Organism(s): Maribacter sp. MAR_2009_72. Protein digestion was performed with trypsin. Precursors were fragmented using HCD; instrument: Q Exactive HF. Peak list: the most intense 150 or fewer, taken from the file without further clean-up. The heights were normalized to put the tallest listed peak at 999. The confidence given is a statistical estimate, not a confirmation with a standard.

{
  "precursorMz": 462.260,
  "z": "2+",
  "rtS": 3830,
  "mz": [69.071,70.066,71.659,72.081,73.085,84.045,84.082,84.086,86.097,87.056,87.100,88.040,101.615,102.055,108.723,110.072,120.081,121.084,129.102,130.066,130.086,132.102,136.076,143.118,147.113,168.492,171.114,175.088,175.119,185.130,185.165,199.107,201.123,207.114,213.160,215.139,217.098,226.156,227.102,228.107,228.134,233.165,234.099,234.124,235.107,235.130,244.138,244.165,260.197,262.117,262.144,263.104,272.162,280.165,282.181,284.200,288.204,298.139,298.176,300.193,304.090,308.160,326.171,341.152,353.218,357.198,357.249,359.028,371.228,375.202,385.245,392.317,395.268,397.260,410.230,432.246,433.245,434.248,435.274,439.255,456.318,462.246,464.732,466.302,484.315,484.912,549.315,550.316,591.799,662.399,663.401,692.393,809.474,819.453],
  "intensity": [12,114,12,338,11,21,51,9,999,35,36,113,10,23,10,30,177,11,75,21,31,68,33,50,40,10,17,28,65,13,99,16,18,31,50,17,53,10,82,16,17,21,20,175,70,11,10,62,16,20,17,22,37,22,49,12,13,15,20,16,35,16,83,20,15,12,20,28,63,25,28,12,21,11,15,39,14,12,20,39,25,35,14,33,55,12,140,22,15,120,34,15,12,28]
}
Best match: NFLNFLR, probability 0.99
Modified residues: none
Calculated mass: 922.5025 Da
Share of listed intensity explained: 42%
Backbone bonds with an ion: 6 of 6
Annotation: 86.097 imm L/I, 87.056 a1, 87.100 imm L/I isotope, 120.081 imm F, 121.084 imm F isotope, 175.119 y1, 228.134 internal-LN, 234.124 a2, 235.130 a2 isotope, 262.117 b2, 288.204 y2, 357.198 b3-H2O, 375.202 b3, 435.274 y3, 549.315 y4, 550.316 y4 isotope, 662.399 y5, 663.401 y5 isotope, 809.474 y6